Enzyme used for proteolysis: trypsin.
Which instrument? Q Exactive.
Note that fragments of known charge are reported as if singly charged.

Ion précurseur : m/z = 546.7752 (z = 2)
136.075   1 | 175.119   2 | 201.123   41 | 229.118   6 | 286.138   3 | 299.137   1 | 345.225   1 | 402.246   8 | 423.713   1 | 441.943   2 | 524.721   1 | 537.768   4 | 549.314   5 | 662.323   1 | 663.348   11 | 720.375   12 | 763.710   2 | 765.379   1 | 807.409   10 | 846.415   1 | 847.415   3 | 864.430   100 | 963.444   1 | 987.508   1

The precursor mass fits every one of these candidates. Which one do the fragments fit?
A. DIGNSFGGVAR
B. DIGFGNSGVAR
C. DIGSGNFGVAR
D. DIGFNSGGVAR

DIGSGNFGVAR, option C. Count of matched b and y ions: 7 for A, 7 for B, 10 for C and 7 for D.

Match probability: 99%
Explained peaks:
m/z 175.119: y1
m/z 345.225: y3
m/z 402.246: y4
m/z 549.314: y5
m/z 663.348: y6
m/z 720.375: y7
m/z 807.409: y8
m/z 864.430: y9
m/z 229.118: b2
m/z 286.138: b3
m/z 846.415: y9-H2O
m/z 423.713: y9-H2O++
m/z 201.123: a2
m/z 537.768: p-H2O++